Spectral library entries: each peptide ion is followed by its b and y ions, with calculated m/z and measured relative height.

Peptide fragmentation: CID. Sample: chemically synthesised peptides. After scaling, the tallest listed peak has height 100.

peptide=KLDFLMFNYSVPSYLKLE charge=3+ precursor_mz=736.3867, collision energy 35
261.145	3	y2
389.239	6	y3
425.239	43	y7++
474.774	3	y8++
502.324	4	y4
504.282	2	b4
518.290	1	y9++
586.794	2	b9++
599.821	1	y10++
617.366	5	b5
630.310	5	b10++
656.843	9	y11++
665.387	8	y5
679.844	37	b11++
748.406	3	b6
752.419	4	y6
795.897	1	y13++
849.472	100	y7
852.439	3	y14++
853.418	4	b14++
895.475	2	b7
909.960	16	b15++
948.540	3	y8
974.008	20	b16++
1009.518	1	b8
1030.550	19	b17++
1035.572	2	y9
1259.613	2	b10
1358.681	15	b11

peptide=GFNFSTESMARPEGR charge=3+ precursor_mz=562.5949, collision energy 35
205.097	6	b2
232.140	2	y2
307.672	2	y5++
319.140	6	b3
343.191	2	y6++
408.711	3	y7++
452.227	6	y8++
458.236	6	y4
466.208	13	b4
516.748	10	y9++
553.241	8	b5
567.272	6	y10++
610.788	53	y11++
614.774	8	b11++
654.288	1	b6
684.322	59	y12++
727.822	2	b13++
741.344	100	y13++

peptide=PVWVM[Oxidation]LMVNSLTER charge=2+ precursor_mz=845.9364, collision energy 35
304.162	8	y2
383.208	25	b3
405.209	30	y3
482.276	21	b4
518.293	21	y4
531.784	3	y9++
605.325	32	y5
629.312	25	b5
654.836	7	y11++
719.368	87	y6
742.396	40	b6
747.876	30	y12++
797.410	9	y13++
818.437	100	y7
873.436	31	b7
949.477	71	y8
972.505	46	b8
1062.561	47	y9
1086.547	17	b9
1173.579	8	b10
1209.597	60	y10
1286.664	9	b11
1308.665	33	y11
1387.711	5	b12
1494.744	15	y12
1516.754	5	b13

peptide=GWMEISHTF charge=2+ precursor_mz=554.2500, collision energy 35
166.086	18	y1
244.108	16	b2
267.134	4	y2
375.149	6	b3
404.193	11	y3
421.187	2	b7++
432.700	4	y7++
471.711	100	b8++
491.225	17	y4
504.191	8	b4
525.739	4	y8++
604.309	9	y5
617.275	11	b5
704.307	10	b6
733.352	18	y6
841.366	7	b7
864.392	22	y7
942.414	38	b8

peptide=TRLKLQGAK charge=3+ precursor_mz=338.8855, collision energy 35
129.582	90	b2++
147.113	31	y1
186.124	7	b3++
202.119	3	y4++
250.171	26	b4++
258.156	85	b2
258.661	21	y5++
275.171	89	y3
306.713	98	b5++
322.708	15	y6++
371.240	54	b3
379.250	28	y7++
399.253	8	b7++
403.230	56	y4
434.772	62	b8++
457.301	5	y8++
499.335	100	b4
516.314	41	y5
612.419	16	b5

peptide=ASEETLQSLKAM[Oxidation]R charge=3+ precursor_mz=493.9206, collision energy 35
159.076	7	b2
261.147	2	y4++
288.119	3	b3
317.689	1	y5++
361.205	13	y6++
393.191	2	y3
417.162	6	b4
425.234	11	y7++
481.776	21	y8++
518.209	2	b5
532.300	24	y9++
544.285	1	b10++
596.821	29	y10++
631.293	2	b6
653.321	7	b12++
661.343	100	y11++
704.859	18	y12++
759.352	2	b7

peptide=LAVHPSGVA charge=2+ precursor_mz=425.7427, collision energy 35
185.128	13	b2
189.123	2	y2
284.197	2	b3
331.685	7	b7++
333.177	5	y4
369.201	3	y8++
381.219	100	b8++
567.289	6	y6
605.341	2	b6
662.362	13	b7
666.357	37	y7
737.394	6	y8
761.430	57	b8

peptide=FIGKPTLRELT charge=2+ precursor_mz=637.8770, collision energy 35
233.150	9	y2
261.160	4	b2
318.181	2	b3
415.243	4	y7++
446.276	4	b4
457.285	2	b8++
479.290	4	y8++
507.801	18	y9++
518.293	4	y4
521.806	6	b9++
543.329	2	b5
564.343	14	y10++
578.348	31	b10++
732.425	2	y6
757.461	1	b7
829.478	100	y7
957.573	1	y8
1014.594	14	y9
1042.604	1	b9

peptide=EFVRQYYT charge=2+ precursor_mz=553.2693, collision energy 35
277.118	4	b2
283.129	26	y2
330.677	2	b5++
376.187	2	b3
412.208	7	b6++
415.214	1	y6++
446.192	3	y3
493.740	100	b7++
532.288	3	b4
574.251	2	y4
660.346	4	b5
730.352	10	y5
823.410	30	b6
829.420	7	y6
986.473	20	b7

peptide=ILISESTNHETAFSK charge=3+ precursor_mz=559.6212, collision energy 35
227.175	7	b2
625.786	3	y11++
669.302	20	y12++
725.844	100	y13++
782.386	8	y14++

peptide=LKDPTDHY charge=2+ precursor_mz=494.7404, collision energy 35
182.081	3	y1
242.186	30	b2
319.140	8	y2
335.674	3	b6++
357.213	34	b3
404.203	15	b7++
434.167	3	y3
438.198	28	y7++
535.215	2	y4
632.267	70	y5
670.341	7	b6
747.294	100	y6
807.400	5	b7
875.389	2	y7

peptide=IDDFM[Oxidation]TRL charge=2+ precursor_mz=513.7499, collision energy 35
229.118	12	b2
288.203	4	y2
342.181	2	y5++
344.145	9	b3
389.251	10	y3
399.694	6	y6++
448.203	100	b7++
457.208	13	y7++
491.214	14	b4
536.286	9	y4
638.249	5	b5
683.354	10	y5
798.381	37	y6
895.398	8	b7
913.408	14	y7

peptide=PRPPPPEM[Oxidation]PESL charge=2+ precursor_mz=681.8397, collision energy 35
219.134	2	y2
254.161	58	b2
321.690	1	b6++
351.214	2	b3
445.229	40	y4
448.267	2	b4
459.729	7	b8++
508.255	4	b9++
545.319	10	b5
572.776	64	b10++
592.265	11	y5
616.292	67	b11++
633.313	4	y11++
642.372	4	b6
771.415	20	b7
818.360	8	y7
915.413	8	y8
918.450	82	b8
1012.466	4	y9
1109.518	100	y10
1144.546	5	b10

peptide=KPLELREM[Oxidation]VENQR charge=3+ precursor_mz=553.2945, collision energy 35
226.155	2	b2
417.220	2	y3
468.282	2	b4
539.259	2	y8++
546.263	1	y4
595.801	13	y9++
660.322	14	y10++
716.864	21	y11++
742.382	1	b12++
765.391	100	y12++